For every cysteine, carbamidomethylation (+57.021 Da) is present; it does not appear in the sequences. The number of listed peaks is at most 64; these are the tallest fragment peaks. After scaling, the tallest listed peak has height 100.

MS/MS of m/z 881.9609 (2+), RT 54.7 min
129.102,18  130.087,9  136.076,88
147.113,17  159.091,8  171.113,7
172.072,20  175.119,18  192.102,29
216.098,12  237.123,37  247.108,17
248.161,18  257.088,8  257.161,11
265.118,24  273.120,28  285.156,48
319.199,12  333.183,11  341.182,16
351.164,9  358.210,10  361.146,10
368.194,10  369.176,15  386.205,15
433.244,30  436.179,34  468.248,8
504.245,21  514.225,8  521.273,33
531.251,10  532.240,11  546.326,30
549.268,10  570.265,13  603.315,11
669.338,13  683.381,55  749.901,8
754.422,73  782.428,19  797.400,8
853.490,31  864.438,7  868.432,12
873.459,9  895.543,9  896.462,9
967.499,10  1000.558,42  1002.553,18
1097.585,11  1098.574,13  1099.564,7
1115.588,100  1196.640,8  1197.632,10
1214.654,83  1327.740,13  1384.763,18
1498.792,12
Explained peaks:
147.113  y1 +K
248.161  y2 +T
319.199  y3 +A
433.244  y4 +N
546.326  y5 +L
683.381  y6 +H
754.422  y7 +A
853.490  y8 +V
1000.558  y9 +F
1115.588  y10 +D
1214.654  y11 +V
1327.740  y12 +L
1384.763  y13 +G
1498.792  y14 +N
749.901  y14^2
265.118  b2 +YT
436.179  b4 +NG
549.268  b5 +L
129.102  y1-H2O
130.087  y1-NH3
1097.585  y10-H2O
1196.640  y11-H2O
1197.632  y11-NH3
247.108  b2-H2O
532.240  b5-NH3
237.123  a2
351.164  a3
521.273  a5
171.113  internal GL
172.072  internal NG
216.098  internal TN
273.120  internal TNG
285.156  internal NGL
386.205  internal TNGL
136.076  imm Y
Proposed sequence: YTNGLVDFVAHLNATK (99%)
PTMs: none; Molecular formula: C80H123N21O24; Theoretical neutral mass: 1761.9050 Da; Precursor mass error: +1.3 ppm; Intensity explained: 74%; Bonds covered: 14 of 15; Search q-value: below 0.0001; Source protein: DNA gyrase subunit B (gyrB, Q0RUP2); Order not fixed by the main ion series: Y1-T2

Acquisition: The sample originates from Frankia alni ACN14a. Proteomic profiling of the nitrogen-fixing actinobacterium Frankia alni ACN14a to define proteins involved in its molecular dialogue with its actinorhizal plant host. Experimental condition: strain: ACN14a. Enzyme used for proteolysis: trypsin. Acquired on Q Exactive.